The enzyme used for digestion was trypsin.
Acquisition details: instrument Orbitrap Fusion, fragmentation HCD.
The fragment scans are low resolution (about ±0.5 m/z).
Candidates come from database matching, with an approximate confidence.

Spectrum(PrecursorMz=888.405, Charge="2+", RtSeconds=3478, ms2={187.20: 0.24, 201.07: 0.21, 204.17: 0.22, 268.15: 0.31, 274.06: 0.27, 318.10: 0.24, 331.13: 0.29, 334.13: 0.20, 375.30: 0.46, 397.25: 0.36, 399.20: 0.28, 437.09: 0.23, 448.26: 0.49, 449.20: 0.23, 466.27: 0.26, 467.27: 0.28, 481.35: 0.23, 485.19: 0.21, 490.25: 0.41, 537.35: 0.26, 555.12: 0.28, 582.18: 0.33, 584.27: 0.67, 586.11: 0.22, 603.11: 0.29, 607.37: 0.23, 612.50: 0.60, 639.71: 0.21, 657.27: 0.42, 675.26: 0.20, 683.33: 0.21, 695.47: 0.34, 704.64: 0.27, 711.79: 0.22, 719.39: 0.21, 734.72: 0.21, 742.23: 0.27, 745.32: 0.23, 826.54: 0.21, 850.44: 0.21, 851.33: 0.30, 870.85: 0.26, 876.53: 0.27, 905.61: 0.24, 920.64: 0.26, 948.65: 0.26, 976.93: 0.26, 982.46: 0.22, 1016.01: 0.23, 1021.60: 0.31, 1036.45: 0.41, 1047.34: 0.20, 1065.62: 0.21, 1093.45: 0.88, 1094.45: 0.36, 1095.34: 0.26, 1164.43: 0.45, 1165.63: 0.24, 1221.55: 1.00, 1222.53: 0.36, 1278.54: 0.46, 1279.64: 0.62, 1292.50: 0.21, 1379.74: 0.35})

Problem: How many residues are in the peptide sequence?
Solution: 18 residues in total.

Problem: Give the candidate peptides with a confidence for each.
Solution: (pyro)-QAITSAGAGC(cam)MAALDAER
Est. probability: 99%

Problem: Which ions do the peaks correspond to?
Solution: y12+ 1221.55, y10+ 1093.45, b7+ 612.50, y3+ 375.30, y11+ 1164.43, y4+ 490.25, y9+ 1036.45, y12+ isotope 1222.53, b4+ 397.25, y10+ isotope 1094.45, y14+ 1379.74, a3+ 268.15, y5+ 603.11, b5-NH3+ 467.27, b6+ 555.12, y8+ 876.53, b6-H2O+ 537.35, b5-H2O+ 466.27, y11+ isotope 1165.63, y7+ 745.32, b8+ 683.33, y13+ 1292.50

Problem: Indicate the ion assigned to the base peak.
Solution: m/z 1221.55 is due to y12+, that is, the last 12 residues (GAGCMAALDAER), charge 1+.

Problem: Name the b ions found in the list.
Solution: b4, b6, b7 and b8.

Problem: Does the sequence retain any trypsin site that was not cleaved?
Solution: No missed sites.